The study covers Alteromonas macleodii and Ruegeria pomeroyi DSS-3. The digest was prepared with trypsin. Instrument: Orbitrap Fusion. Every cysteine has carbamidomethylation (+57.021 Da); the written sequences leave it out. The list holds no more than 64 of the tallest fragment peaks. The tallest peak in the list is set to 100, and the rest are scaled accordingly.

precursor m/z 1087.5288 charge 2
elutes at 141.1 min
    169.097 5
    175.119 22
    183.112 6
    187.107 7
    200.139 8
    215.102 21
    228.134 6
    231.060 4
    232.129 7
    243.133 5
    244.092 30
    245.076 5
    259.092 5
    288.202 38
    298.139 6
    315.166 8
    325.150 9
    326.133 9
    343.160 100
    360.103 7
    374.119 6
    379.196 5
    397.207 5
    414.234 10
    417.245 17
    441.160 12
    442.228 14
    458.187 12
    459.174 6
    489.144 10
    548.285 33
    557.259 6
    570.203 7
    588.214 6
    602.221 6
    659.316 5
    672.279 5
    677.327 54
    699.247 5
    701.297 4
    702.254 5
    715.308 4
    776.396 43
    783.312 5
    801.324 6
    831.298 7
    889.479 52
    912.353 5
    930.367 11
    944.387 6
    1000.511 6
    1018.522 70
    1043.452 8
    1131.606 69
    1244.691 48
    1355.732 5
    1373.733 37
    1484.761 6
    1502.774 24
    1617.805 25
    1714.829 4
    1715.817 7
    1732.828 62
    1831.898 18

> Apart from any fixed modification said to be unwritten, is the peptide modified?
None to report.

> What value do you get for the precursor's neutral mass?
First m/z − 1.00728, then × 2: 2173.043 Da.

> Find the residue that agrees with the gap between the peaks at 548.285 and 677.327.
Spacing 129.042 -> glutamate (E), residue mass 129.043.

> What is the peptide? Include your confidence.
VDQVDDEELLELVEMEIR
Reliability: 99%

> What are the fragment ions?
175.119 -> y1 | 187.107 -> a2 | 200.139 -> int(QV-28) | 215.102 -> b2 | 228.134 -> int(QV) | 231.060 -> int(DD) | 243.133 -> int(EL) | 244.092 -> int(DQ) | 245.076 -> int(DE) | 259.092 -> int(EE) | 288.202 -> y2 | 315.166 -> a3 | 325.150 -> b3-18 | 326.133 -> b3-17 | 343.160 -> b3 | 360.103 -> int(DDE) | 374.119 -> int(DEE) | 414.234 -> a4 | 417.245 -> y3 | 442.228 -> b4 | 458.187 -> int(DQVD) | 459.174 -> int(VDDE) | 489.144 -> int(DDEE) | 548.285 -> y4 | 557.259 -> b5 | 659.316 -> y5-18 | 672.279 -> b6 | 677.327 -> y5 | 776.396 -> y6 | 783.312 -> b7-18 | 801.324 -> b7 | 889.479 -> y7 | 912.353 -> b8-18 | 930.367 -> b8 | 1000.511 -> y8-18 | 1018.522 -> y8 | 1043.452 -> b9 | 1131.606 -> y9 | 1244.691 -> y10 | 1355.732 -> y11-18 | 1373.733 -> y11 | 1484.761 -> y12-18 | 1502.774 -> y12 | 1617.805 -> y13 | 1714.829 -> y14-18 | 1715.817 -> y14-17 | 1732.828 -> y14 | 1831.898 -> y15

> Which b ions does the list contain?
b2, b3, b4, b5, b6, b7, b8 and b9.

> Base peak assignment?
m/z 343.160 is labelled b3, which refers to the first 3 residues (VDQ), charge 1+.

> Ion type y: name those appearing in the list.
y1, y2, y3, y4, y5, y6, y7, y8, y9, y10, y11, y12, y13, y14 and y15.

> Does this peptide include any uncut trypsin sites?
None present.